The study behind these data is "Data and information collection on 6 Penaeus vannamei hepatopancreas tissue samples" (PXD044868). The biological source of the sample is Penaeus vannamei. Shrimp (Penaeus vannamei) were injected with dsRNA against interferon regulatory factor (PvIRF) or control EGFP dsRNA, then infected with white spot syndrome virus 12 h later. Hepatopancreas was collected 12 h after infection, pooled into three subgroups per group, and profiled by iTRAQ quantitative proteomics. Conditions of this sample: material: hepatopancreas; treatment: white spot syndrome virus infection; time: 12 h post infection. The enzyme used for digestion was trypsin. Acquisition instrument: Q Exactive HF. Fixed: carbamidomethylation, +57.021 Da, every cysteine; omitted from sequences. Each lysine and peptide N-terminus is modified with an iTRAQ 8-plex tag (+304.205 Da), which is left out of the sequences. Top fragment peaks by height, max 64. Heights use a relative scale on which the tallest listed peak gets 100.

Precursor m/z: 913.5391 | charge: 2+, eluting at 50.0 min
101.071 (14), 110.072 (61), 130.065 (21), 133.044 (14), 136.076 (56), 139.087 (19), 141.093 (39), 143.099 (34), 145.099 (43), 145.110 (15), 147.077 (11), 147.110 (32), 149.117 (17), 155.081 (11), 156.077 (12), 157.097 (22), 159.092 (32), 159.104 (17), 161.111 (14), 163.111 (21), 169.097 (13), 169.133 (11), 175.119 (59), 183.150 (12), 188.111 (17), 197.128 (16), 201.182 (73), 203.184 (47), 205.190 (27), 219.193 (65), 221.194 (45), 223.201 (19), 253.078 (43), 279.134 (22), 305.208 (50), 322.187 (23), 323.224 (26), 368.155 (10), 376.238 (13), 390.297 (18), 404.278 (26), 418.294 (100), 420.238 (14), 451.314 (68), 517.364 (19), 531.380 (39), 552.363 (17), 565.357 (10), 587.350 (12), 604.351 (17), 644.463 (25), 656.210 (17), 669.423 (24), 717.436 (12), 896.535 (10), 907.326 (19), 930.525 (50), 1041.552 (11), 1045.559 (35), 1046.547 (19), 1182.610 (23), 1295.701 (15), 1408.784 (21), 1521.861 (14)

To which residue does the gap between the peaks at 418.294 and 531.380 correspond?
The observed gap, 113.086, agrees with the residue mass of leucine or isoleucine (L/I), 113.084.

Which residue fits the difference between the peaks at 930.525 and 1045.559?
Gap: 115.034 | Match: asparagine (N) with deamidation | Residue mass: 115.027

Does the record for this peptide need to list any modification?
Yes, the peptide carries deamidation on N5.

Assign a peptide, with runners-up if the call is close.
IILHN(+0.98)TIEAVLER
Certainty: high, 99%

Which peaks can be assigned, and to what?
imm. H 110.072 | y1 175.119 | a1 390.297 | b1 418.294 | b2 531.380 | y5 587.350 | b3 644.463 | b5 896.535 | y8 930.525 | y9 1045.559 | y10 1182.610 | y11 1295.701 | y12 1408.784

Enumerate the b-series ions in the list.
b1, b2, b3 and b5.

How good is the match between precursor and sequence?
Error in ppm: +1.1 (calculated m/z 913.5381).

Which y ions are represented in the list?
y1, y5, y8, y9, y10, y11 and y12.